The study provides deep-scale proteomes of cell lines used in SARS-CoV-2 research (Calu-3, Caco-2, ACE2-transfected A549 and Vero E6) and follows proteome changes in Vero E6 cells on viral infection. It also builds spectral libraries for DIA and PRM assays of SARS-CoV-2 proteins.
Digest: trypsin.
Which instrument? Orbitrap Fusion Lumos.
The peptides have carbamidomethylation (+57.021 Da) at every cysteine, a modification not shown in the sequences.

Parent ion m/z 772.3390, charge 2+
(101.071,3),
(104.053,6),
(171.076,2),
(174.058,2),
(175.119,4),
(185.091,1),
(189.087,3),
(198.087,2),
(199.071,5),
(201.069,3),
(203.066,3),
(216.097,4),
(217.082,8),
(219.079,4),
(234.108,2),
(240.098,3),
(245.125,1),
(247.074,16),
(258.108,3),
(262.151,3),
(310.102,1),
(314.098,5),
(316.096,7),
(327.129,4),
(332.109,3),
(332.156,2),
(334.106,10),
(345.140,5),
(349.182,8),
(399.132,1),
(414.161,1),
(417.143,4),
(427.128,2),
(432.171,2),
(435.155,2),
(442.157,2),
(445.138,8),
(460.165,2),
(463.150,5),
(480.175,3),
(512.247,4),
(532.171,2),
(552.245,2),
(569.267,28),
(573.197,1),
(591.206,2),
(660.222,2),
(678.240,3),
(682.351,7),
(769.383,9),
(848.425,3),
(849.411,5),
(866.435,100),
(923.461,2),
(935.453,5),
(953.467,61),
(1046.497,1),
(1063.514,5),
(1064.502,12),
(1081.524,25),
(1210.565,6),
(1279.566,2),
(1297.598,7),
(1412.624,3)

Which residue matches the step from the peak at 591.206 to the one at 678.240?
Observed 87.034, residue mass 87.032, matched to serine (S).

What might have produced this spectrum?
MDSEQSPSIGYSSR
Certainty: almost certain

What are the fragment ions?
175.12 [y1], 262.15 [y2], 349.18 [y3], 512.25 [y4], 569.27 [y5], 682.35 [y6], 769.38 [y7], 866.44 [y8], 953.47 [y9], 1081.52 [y10], 1210.57 [y11], 1297.60 [y12], 1412.62 [y13], 247.07 [b2], 334.11 [b3], 463.15 [b4], 591.21 [b5], 678.24 [b6], 245.13 [y2-NH3], 332.16 [y3-NH3], 552.25 [y5-NH3], 848.43 [y8-H2O], 849.41 [y8-NH3], 935.45 [y9-H2O], 1063.51 [y10-H2O], 1064.50 [y10-NH3], 316.10 [b3-H2O], 445.14 [b4-H2O], 573.20 [b5-H2O], 660.22 [b6-H2O], 219.08 [a2], 435.16 [a4], 185.09 [internal SP], 189.09 [internal SE-CO], 198.09 [internal QS-H2O], 199.07 [internal SE-H2O], 203.07 [internal DS], 216.10 [internal QS], 217.08 [internal SE], 240.10 [internal EQ-H2O], 258.11 [internal EQ], 314.10 [internal DSE-H2O], 327.13 [internal SEQ-H2O], 332.11 [internal DSE], 345.14 [internal SEQ], 432.17 [internal SEQS], 460.17 [internal DSEQ], 101.07 [immonium Q], 104.05 [immonium M]

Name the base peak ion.
Assignment for m/z 866.435: y8, i.e. the last 8 residues (PSIGYSSR), charge 1+.

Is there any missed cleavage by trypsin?
None.